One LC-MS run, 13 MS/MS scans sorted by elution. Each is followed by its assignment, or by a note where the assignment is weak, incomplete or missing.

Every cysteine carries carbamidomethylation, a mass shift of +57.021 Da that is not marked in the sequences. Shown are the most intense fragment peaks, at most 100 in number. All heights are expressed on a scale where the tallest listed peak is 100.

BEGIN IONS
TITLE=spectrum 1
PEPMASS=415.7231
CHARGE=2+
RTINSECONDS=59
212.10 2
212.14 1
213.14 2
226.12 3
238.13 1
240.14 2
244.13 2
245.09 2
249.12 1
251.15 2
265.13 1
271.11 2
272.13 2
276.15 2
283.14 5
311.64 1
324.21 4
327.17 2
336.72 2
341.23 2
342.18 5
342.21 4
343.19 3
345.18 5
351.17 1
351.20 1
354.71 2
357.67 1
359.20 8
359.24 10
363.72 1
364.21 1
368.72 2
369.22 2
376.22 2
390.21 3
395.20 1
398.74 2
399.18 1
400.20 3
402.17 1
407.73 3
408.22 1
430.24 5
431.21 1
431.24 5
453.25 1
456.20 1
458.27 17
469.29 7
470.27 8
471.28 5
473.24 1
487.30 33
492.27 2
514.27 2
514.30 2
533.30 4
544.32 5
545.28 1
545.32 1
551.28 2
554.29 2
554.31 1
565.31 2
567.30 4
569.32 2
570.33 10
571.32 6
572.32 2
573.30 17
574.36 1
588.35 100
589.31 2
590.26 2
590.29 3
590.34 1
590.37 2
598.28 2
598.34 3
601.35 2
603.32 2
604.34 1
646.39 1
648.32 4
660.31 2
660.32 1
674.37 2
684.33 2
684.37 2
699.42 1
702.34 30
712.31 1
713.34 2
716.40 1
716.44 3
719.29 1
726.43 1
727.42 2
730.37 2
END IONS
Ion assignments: none made
Shortlist: not identified

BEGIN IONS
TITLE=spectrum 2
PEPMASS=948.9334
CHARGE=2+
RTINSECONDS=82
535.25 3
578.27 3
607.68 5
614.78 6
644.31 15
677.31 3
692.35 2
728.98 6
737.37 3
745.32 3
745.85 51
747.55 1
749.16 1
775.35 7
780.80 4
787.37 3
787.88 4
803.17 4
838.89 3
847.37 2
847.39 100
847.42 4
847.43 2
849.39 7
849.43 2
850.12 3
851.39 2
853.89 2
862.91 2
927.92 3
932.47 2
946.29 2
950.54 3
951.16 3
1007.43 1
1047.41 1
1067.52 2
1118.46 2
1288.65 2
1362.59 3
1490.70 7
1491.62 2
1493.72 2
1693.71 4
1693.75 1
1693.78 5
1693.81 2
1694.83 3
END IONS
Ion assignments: none made
Shortlist: unidentified

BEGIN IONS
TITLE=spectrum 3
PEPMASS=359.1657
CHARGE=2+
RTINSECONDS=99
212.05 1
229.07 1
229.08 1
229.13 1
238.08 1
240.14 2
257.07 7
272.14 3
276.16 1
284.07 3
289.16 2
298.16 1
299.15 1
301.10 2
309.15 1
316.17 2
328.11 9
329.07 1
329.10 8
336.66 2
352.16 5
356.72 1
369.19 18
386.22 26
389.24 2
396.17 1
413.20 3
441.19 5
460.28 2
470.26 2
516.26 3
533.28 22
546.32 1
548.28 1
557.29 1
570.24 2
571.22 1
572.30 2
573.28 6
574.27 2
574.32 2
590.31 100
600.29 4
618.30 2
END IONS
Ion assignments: none made
Shortlist: no confident match

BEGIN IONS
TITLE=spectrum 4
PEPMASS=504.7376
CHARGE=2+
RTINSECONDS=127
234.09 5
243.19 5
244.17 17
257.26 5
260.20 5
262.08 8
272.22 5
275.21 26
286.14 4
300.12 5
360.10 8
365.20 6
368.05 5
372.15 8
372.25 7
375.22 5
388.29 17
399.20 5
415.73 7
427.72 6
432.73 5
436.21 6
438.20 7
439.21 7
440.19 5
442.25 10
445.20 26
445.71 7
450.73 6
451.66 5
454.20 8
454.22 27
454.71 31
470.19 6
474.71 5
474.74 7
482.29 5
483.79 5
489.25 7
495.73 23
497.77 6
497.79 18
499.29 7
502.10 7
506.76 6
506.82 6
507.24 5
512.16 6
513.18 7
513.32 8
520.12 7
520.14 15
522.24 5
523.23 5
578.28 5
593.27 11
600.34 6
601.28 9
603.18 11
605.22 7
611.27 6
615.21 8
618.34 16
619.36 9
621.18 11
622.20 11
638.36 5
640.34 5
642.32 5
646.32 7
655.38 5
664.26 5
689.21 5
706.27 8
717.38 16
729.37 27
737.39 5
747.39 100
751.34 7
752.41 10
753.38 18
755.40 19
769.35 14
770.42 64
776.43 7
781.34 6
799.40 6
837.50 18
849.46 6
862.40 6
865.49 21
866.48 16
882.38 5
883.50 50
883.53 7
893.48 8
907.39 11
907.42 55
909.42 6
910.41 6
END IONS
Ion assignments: a2 234.09 | b2 262.08 | y2 275.21 | internal EDD 360.10 | y6-H2O²⁺ 365.20 | y3 388.29 | y7-H2O²⁺ 445.20 | y7²⁺ 454.22 | prec-H2O²⁺ 495.73 | internal CEDD 520.14 | y5-H2O 600.34 | b5-H2O 603.18 | y5 618.34 | b5 621.18 | y6-H2O 729.37 | y6 747.39 | y7 907.42
Shortlist:
1. TCEDDIKK | low, 50%

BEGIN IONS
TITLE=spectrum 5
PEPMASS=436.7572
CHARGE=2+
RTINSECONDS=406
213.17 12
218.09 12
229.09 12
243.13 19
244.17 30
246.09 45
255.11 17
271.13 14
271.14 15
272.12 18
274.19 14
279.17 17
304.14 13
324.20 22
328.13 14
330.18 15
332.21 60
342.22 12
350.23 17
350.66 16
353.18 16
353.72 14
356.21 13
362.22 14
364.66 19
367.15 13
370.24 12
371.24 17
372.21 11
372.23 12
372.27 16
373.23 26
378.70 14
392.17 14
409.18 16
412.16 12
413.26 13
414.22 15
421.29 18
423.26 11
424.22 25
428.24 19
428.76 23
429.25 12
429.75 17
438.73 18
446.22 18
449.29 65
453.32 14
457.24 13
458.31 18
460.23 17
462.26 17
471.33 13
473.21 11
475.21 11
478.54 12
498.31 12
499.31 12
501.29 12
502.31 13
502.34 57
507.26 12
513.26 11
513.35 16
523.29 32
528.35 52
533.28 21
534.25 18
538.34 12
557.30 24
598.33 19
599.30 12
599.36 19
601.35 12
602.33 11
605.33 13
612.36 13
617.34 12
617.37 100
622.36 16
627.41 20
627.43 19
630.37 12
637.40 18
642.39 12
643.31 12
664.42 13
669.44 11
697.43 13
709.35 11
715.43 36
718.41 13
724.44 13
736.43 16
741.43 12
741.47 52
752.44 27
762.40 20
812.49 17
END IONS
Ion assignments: y2 244.17 | b2 246.09 | b3-NH3 328.13 | y7²⁺ 371.24 | y3 372.27 | prec-NH3²⁺ 428.24 | y4-H2O 453.32 | y4 471.33 | y5 528.35 | y7-NH3 724.44 | y7 741.47
Shortlist:
1. MNVGVKPK | high, 90%

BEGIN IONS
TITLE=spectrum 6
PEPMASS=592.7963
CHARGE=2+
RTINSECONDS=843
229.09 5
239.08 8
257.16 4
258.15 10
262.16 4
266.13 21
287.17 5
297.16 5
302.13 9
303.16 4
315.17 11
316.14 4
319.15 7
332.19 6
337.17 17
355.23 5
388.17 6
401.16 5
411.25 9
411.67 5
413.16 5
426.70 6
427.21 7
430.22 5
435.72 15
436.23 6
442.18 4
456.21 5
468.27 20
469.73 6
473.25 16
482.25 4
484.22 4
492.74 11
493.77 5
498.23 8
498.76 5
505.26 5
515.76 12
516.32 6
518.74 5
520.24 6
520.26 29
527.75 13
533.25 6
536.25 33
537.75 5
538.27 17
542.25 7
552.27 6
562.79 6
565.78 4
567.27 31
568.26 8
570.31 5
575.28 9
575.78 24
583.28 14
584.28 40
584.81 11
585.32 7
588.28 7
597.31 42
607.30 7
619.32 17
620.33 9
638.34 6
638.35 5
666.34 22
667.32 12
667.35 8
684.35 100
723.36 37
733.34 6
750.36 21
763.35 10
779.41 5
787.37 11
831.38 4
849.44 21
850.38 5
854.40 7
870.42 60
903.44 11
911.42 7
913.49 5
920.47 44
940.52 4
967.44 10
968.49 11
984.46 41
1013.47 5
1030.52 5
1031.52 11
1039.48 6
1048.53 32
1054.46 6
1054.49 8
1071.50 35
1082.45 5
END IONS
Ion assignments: none made
Shortlist: unidentified
Some peaks fit a peptide that may have been co-isolated: HQAVMVGMGQK/2 at m/z 593.30, with b2 266.13 | y3 332.19 | b4 436.23 | y5 520.26 | b5 567.27 | y6 619.32 | b6 666.34 | b7 723.36 | y7 750.36 | y8 849.44 | b8 854.40 | b9 911.42 | y9 920.47 | b10 1039.48 | y10 1048.53

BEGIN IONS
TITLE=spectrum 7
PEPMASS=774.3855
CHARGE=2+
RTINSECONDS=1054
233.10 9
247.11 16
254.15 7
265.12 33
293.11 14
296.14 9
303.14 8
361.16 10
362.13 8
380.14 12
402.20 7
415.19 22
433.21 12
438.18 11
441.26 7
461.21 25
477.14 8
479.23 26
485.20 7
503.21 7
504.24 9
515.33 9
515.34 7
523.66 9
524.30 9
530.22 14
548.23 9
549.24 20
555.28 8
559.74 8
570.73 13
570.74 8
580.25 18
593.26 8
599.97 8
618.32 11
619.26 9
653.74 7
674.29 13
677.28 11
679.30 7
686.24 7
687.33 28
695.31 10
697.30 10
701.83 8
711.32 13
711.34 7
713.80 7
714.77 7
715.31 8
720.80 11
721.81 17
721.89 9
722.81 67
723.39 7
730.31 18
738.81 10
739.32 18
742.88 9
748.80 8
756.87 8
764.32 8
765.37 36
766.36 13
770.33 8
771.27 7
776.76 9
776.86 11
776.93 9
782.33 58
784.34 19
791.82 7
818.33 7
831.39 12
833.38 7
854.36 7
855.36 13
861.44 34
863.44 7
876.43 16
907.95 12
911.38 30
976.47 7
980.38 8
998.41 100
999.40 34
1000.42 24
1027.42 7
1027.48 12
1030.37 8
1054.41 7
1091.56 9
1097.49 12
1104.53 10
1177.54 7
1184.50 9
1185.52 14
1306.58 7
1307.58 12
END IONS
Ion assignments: b5-NH3 555.28 | y5 618.32 | b6 687.33 | y13-NH3²⁺ 701.83 | prec-H2O²⁺ 765.37 | b8 831.39 | y8 861.44 | y9 976.47 | b10-NH3 1027.48 | y11 1177.54 | y12 1306.58
Shortlist:
1. KLESNDGSVNESLR | moderate, 80%

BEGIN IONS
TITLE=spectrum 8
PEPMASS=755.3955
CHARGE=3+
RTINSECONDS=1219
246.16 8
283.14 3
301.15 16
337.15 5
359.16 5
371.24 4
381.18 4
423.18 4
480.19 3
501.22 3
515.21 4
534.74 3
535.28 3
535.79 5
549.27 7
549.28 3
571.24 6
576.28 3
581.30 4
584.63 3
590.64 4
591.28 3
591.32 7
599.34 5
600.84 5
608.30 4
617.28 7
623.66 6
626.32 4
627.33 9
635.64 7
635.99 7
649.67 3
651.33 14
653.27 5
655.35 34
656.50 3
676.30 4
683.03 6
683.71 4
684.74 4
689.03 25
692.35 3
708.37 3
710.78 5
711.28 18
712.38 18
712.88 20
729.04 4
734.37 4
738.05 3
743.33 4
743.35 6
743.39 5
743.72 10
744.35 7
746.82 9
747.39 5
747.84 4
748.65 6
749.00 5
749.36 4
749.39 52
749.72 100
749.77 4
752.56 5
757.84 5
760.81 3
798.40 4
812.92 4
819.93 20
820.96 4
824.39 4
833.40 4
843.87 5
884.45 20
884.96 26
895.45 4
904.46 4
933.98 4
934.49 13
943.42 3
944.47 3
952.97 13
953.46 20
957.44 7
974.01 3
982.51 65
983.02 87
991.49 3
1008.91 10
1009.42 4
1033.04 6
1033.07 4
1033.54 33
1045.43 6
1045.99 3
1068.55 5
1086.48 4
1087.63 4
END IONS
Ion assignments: none made
Shortlist: none found

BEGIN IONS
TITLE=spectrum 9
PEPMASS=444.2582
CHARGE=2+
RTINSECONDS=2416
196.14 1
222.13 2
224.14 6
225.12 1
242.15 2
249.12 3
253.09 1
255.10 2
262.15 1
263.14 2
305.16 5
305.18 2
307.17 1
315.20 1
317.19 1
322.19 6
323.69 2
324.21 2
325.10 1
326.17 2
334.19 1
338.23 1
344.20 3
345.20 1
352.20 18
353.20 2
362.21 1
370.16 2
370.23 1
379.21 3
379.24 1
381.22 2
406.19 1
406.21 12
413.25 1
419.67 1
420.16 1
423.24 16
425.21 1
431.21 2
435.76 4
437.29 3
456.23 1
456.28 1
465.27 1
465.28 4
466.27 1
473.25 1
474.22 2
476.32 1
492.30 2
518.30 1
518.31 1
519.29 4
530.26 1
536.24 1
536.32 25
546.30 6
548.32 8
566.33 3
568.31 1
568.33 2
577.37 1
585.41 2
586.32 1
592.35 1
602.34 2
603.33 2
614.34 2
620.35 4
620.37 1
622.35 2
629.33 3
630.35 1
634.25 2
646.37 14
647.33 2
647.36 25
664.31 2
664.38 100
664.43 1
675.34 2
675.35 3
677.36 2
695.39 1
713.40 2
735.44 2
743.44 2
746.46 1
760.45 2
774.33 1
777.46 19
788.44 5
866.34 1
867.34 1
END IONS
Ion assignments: b4-H2O²⁺ 224.14 | y2-NH3 305.16 | y2 322.19 | a3 324.21 | b3-H2O 334.19 | b3 352.20 | y3-NH3 406.21 | y3 423.24 | a4 437.29 | b4 465.28 | y4-H2O 518.31 | y4-NH3 519.29 | y4 536.32 | b5-H2O 548.32 | b5 566.33 | y5-NH3 620.35 | b6-H2O 695.39 | b6 713.40
Shortlist:
1. LHTLTFR | very low, 15%
2. IHTITFR | very low, 15%
3. IHTLTFR | very low, 15%

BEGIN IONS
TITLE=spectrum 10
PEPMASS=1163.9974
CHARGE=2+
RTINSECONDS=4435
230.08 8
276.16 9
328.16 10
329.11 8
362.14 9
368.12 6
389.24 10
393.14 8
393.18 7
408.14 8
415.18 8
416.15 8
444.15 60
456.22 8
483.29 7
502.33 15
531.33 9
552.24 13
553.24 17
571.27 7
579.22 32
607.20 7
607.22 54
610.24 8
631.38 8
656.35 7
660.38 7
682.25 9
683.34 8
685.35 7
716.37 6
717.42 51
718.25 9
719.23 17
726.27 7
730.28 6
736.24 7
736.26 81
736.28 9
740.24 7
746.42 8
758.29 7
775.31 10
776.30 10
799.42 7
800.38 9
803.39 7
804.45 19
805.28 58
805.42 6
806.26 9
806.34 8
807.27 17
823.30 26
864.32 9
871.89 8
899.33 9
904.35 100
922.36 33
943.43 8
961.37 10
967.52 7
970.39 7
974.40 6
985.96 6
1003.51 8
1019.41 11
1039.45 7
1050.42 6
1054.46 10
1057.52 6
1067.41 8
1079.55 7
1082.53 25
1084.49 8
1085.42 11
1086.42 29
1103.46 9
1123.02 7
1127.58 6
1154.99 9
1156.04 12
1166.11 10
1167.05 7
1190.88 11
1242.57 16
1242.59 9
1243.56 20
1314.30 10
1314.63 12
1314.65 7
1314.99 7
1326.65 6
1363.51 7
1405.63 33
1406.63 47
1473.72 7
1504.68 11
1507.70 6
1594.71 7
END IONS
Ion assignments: y2 276.16 | y3 389.24 | y4 502.33 | y6 717.42 | y7 804.45 | y8 967.52 | y12 1473.72
Shortlist:
1. SMNDYENIYDDYSSQILEK | high, 85%
Protein: NIPSNAP domain-containing protein (OKA104_LOCUS4972, A0A818L2M1)
Location: 65-83

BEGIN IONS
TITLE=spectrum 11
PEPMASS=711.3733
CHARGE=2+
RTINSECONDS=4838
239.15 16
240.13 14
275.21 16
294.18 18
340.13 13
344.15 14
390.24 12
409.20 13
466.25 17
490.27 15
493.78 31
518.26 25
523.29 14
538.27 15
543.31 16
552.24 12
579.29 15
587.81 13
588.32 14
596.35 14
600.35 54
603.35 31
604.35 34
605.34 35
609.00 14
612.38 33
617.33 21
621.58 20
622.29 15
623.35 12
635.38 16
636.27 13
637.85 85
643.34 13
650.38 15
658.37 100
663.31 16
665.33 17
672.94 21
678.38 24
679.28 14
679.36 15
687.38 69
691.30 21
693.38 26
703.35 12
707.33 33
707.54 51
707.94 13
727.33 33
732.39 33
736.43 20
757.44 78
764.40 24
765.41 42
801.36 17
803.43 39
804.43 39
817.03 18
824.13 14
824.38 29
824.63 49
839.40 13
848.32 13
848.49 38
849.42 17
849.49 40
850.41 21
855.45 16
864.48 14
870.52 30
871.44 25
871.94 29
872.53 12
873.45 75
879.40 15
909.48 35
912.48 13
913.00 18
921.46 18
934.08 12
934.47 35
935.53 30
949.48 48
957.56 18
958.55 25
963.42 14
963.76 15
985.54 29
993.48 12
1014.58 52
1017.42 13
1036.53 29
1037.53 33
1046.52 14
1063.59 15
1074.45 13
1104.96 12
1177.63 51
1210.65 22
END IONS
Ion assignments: y4-H2O 543.31 | b5 552.24 | y11²⁺ 637.85 | y5 658.37 | b6 665.33 | y6 757.44 | b7 764.40 | y7 870.52 | y8 957.56 | y9 1014.58 | y10 1177.63
Shortlist:
1. FPYGSIVPLWSR | high, 90%

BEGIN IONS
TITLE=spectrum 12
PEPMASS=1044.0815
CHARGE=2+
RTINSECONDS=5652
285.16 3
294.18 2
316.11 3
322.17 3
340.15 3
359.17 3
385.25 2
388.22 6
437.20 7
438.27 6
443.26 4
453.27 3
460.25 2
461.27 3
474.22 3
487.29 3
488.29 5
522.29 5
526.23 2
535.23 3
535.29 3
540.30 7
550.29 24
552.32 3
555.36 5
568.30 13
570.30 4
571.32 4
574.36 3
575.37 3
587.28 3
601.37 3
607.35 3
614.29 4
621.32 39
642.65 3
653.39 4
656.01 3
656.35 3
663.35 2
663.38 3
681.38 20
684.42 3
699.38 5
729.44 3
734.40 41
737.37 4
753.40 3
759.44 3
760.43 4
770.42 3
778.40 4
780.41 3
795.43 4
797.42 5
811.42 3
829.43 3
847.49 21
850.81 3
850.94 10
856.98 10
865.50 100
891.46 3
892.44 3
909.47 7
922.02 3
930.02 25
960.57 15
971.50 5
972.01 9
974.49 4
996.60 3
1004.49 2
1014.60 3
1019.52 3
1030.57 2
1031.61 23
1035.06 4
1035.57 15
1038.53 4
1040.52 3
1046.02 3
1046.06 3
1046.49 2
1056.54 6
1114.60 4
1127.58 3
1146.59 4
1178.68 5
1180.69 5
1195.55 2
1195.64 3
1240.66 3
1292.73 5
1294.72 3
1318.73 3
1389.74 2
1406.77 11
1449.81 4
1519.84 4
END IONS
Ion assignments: none made
Shortlist: unassigned

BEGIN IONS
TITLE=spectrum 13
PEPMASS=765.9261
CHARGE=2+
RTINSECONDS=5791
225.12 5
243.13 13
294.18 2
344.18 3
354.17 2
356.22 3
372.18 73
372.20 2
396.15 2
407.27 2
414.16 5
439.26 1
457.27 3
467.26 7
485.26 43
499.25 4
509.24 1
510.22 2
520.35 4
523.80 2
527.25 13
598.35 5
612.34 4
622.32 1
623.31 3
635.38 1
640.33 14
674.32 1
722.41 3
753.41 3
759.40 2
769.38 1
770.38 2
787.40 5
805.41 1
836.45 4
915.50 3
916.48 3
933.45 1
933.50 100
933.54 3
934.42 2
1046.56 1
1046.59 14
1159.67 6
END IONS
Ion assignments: b2-H2O 225.12 | b2 243.13 | a3 344.18 | b3-H2O 354.17 | internal IEL 356.22 | b3 372.18 | y7²⁺ 467.26 | b4 485.26 | y8²⁺ 523.80 | b5 598.35 | y5-H2O 674.32 | y6-H2O 787.40 | y6 805.41 | y7-H2O 915.50 | y7-NH3 916.48 | y7 933.50 | y8 1046.59 | y9 1159.67
Shortlist:
1. EIELLKLKCNDR | moderate, 80%

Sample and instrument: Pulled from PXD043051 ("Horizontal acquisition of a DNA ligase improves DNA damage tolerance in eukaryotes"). Organism of origin: Adineta vaga. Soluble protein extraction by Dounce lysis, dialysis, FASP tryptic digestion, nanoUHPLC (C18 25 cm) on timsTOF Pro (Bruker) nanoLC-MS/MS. Recorded for this sample: material: whole animal soluble protein extract. The proteins underwent trypsin digestion. Run on timsTOF Pro.